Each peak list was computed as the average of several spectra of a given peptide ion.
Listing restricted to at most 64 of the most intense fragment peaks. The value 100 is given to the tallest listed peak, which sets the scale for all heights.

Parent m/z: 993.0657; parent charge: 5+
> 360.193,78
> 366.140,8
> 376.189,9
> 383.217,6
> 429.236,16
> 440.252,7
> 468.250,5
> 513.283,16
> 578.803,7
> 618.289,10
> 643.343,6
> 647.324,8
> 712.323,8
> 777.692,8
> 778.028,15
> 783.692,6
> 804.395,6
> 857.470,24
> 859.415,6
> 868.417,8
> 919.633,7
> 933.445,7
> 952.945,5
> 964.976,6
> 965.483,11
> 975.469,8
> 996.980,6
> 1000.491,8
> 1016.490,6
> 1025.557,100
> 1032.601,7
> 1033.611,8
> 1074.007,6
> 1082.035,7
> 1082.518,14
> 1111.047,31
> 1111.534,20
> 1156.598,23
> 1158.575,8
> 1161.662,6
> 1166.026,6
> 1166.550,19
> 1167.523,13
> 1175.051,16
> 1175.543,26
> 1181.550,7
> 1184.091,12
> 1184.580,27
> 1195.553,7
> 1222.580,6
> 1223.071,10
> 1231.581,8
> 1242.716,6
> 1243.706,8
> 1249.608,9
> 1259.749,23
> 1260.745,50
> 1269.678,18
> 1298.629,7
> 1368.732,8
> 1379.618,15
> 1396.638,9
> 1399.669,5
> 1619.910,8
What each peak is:
y3 383.217
y7++ 429.236
internal PLEQ 468.250
y9++ 513.283
y10++ 578.803
internal PAPITY 643.343
y5 647.324
b15++ 804.395
y7 857.470
b18-NH3++ 952.945
y17++ 965.483
b19++ 996.980
b20-H2O++ 1016.490
y9 1025.557
b21-H2O++ 1074.007
y19++ 1082.518
y20++ 1111.047
y20++ isotope 1111.534
y10 1156.598
b23-H2O++ 1166.550
b23++ 1175.543
y21++ 1184.580
b24-H2O++ 1223.071
y11 1269.678
y12 1368.732
b13-H2O 1379.618
b27++ 1399.669
Interpretation: QSPDIN[+0.9840]QGVDRADPLEQGAGDQGLMFGYATN[+0.9840]ETDVLMPAPITYAHR, probability 90%
Modifications: deamidation on N6 and deamidation on N31
Monoisotopic mass: 4960.2920 Da
Explained intensity: 51%
Backbone bonds with an ion: 14 of 45
From protein: S-adenosylmethionine synthase (metK, P0A817)
Protein positions: 99-144
Species: Escherichia coli
Residues the ladder does not order: Q1-L15, E16-A19, G20-G23, L24-M25, Y28-A29, T30-D34, P38-A39, P40-I41, T42-Y43, A44-R46

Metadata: Organism(s): Escherichia coli. For these spectra the fragmentation method was HCD.